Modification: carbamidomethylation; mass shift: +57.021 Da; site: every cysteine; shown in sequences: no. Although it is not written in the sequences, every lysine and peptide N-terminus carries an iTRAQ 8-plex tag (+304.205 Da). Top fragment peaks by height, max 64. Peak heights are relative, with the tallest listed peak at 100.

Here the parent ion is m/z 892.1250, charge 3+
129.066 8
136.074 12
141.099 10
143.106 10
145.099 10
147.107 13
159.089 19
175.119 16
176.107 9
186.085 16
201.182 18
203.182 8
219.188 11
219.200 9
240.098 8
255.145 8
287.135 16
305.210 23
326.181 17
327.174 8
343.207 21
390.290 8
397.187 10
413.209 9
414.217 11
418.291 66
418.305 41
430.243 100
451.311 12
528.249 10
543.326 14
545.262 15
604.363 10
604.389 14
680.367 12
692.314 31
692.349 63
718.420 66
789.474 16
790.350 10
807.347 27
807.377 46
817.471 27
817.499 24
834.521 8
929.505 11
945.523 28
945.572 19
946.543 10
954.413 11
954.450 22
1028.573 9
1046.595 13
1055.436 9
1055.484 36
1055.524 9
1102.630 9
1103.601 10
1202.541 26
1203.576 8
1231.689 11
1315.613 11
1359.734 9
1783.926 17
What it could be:
1. LWNVQTGQQLFTFN(+0.98)FDSPAR (confidence 0.99)
Modifications: deamidation on N14 | Chemical formula: C116[13C]7H180N31[15N]O35 | Calculated mass: 2673.3494 Da | Cleavages seen: 16 of 19 | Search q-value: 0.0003 | Protein: Eukaryotic translation initiation factor 3 subunit I (Ahy_B03g061977, A0A444ZSN4) | Location: 78-97 | Taxon: Arachis hypogaea | Observed mass: 2673.353 Da | Order taken from the database: W2-N3, Q5-T6, P18-A19
Fragment annotation:
| m/z | ion |
|---|---|
| 175.119 | y1 |
| 287.135 | QTG internal |
| 305.210 | tag ion |
| 326.181 | y3-NH3 |
| 343.207 | y3 |
| 413.209 | y4-NH3 |
| 418.291 | b1 |
| 430.243 | y4 |
| 528.249 | y9++ |
| 545.262 | y5 |
| 692.349 | y6 |
| 718.420 | b3 |
| 790.350 | y7-NH3 |
| 807.377 | y7 |
| 817.499 | b4 |
| 954.450 | y8 |
| 1028.573 | b6-H2O |
| 1046.595 | b6 |
| 1055.484 | y9 |
| 1103.601 | b7 |
| 1202.541 | y10 |
| 1231.689 | b8 |
| 1315.613 | y11 |
| 1359.734 | b9 |

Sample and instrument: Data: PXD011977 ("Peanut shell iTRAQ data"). This sample is of Arachis hypogaea origin. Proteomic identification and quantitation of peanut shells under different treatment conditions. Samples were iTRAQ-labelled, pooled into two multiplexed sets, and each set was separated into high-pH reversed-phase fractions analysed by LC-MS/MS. The sample: run type: fraction series; material: shell; extract: high-pH reversed-phase peptide fraction; itraq channels: mixed treatment conditions. The proteins had been digested by trypsin. Run on TripleTOF 5600.